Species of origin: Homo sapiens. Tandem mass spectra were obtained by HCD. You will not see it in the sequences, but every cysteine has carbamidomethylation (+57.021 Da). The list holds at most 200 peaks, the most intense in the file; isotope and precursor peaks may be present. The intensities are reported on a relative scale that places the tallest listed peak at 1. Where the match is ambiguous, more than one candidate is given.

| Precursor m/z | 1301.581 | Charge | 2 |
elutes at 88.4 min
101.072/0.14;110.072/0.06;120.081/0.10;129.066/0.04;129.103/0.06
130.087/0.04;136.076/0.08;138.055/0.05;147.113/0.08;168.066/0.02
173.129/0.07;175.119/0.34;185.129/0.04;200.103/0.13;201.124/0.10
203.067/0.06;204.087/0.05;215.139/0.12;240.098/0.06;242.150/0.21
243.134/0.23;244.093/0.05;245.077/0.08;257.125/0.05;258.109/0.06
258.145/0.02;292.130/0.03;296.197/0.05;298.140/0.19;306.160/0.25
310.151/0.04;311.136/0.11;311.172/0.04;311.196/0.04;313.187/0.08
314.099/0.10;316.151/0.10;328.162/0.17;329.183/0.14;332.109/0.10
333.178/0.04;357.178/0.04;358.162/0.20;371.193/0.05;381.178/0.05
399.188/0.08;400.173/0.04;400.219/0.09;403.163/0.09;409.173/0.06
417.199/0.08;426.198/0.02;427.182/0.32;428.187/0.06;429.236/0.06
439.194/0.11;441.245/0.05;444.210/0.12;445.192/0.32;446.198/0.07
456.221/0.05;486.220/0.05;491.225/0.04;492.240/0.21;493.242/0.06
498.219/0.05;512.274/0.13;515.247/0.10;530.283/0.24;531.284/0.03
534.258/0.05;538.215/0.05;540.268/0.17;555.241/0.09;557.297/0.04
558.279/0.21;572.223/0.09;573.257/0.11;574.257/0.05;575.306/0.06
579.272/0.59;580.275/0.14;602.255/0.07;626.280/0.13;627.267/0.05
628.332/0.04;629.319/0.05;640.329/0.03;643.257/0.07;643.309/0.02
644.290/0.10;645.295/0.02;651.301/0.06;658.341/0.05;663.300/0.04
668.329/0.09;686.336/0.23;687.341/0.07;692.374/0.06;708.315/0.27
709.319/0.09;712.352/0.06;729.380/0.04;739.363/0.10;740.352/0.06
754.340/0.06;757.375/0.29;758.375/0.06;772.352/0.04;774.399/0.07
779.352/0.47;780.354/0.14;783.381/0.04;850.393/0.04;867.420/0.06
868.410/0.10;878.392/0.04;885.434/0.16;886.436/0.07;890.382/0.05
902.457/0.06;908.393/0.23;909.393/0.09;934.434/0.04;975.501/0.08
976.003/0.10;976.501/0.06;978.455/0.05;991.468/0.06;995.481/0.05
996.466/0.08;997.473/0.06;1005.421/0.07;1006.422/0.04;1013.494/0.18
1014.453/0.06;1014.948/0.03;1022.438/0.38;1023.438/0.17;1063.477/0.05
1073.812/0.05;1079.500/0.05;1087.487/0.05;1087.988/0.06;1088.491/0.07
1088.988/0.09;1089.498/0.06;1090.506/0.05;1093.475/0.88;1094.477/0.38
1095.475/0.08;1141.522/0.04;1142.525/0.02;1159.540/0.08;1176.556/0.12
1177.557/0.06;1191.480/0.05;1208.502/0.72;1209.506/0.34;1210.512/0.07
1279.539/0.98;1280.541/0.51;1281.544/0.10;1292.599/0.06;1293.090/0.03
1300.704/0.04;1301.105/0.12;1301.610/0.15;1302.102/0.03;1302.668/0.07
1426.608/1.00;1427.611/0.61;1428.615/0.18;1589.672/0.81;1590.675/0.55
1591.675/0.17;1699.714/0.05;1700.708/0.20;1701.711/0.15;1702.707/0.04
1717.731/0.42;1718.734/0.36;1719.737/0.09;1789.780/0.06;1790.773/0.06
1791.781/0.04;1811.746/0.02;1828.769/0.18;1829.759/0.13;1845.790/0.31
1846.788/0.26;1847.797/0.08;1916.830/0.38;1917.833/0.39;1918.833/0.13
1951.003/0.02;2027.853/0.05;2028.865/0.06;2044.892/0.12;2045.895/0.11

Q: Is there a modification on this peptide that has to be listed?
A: The answer is no.

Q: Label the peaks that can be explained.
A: 101.072 = imm(Q); 120.081 = imm(F); 136.076 = imm(Y); 173.129 = int. SL-CO; 175.119 = y1; 200.103 = int. QA; 201.124 = int. SL; 203.067 = int. DS; 215.139 = a2; 242.150 = int. LQ; 243.134 = b2; 244.093 = int. NE; 245.077 = int. ED; 257.125 = int. QQ; 258.109 = int. ADA; 292.130 = int. QY; 298.140 = int. DSL-H2O; 306.160 = y2; 311.172 = int. SLQ-H2O; 313.187 = int. LQA; 314.099 = int. EDS-H2O; 316.151 = int. DSL; 328.162 = int. QAQ; 329.183 = int. SLQ; 332.109 = int. EDS; 358.162 = b3; 400.219 = int. SLQA; 403.163 = int. ESW; 417.199 = a4; 427.182 = b4-H2O; 428.187 = b4-H2O isotope; 441.245 = int. LQAQ; 444.210 = int. DSLQ; 445.192 = b4; 446.198 = b4 isotope; 456.221 = int. QAQQ; 491.225 = int. AQQY; 492.240 = y3; 493.242 = y3 isotope; 530.283 = a5; 531.284 = a5 isotope; 540.268 = b5-H2O; 558.279 = b5; 579.272 = y4; 580.275 = y4 isotope; 658.341 = a6; 668.329 = b6-H2O; 686.336 = b6; 687.341 = b6 isotope; 708.315 = y5; 709.319 = y5 isotope; 729.380 = a7; 739.363 = b7-H2O; 740.352 = b7-NH3; 757.375 = b7; 758.375 = b7 isotope; 779.352 = y6; 780.354 = y6 isotope; 867.420 = b8-H2O; 868.410 = b8-NH3; 885.434 = b8; 886.436 = b8 isotope; 890.382 = y7-H2O; 908.393 = y7; 909.393 = y7 isotope; 995.481 = b9-H2O; 996.466 = b9-NH3; 997.473 = b9-NH3 isotope; 1005.421 = y8-NH3; 1006.422 = y8-NH3 isotope; 1013.494 = b9; 1022.438 = y8; 1023.438 = y8 isotope; 1093.475 = y9; 1094.477 = y9 isotope; 1095.475 = y9 2nd isotope; 1159.540 = b10-NH3; 1176.556 = b10; 1177.557 = b10 isotope; 1191.480 = y10-NH3; 1208.502 = y10; 1209.506 = y10 isotope; 1210.512 = y10 2nd isotope; 1279.539 = y11; 1280.541 = y11 isotope; 1281.544 = y11 2nd isotope; 1426.608 = y12; 1427.611 = y12 isotope; 1428.615 = y12 2nd isotope; 1589.672 = y13; 1590.675 = y13 isotope; 1591.675 = y13 2nd isotope; 1699.714 = y14-H2O; 1700.708 = y14-NH3; 1701.711 = y14-NH3 isotope; 1702.707 = y14-NH3 2nd isotope; 1717.731 = y14; 1718.734 = y14 isotope; 1719.737 = y14 2nd isotope; 1828.769 = y15-NH3; 1829.759 = y15-NH3 isotope; 1845.790 = y15; 1846.788 = y15 isotope; 1847.797 = y15 2nd isotope; 1916.830 = y16; 1917.833 = y16 isotope; 1918.833 = y16 2nd isotope; 2027.853 = y17-NH3; 2028.865 = y17-NH3 isotope; 2044.892 = y17; 2045.895 = y17 isotope

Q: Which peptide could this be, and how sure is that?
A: {"LEDSLQAQQYFADANEAESWMR": "confident, 99%"}

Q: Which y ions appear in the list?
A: y1, y2, y3, y4, y5, y6, y7, y8, y9, y10, y11, y12, y13, y14, y15, y16 and y17.

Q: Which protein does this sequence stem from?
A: Spectrin alpha chain, non-erythrocytic 1 (SPTAN1, Q13813), residues 886 to 907.

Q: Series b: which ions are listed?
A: b2, b3, b4, b5, b6, b7, b8, b9 and b10.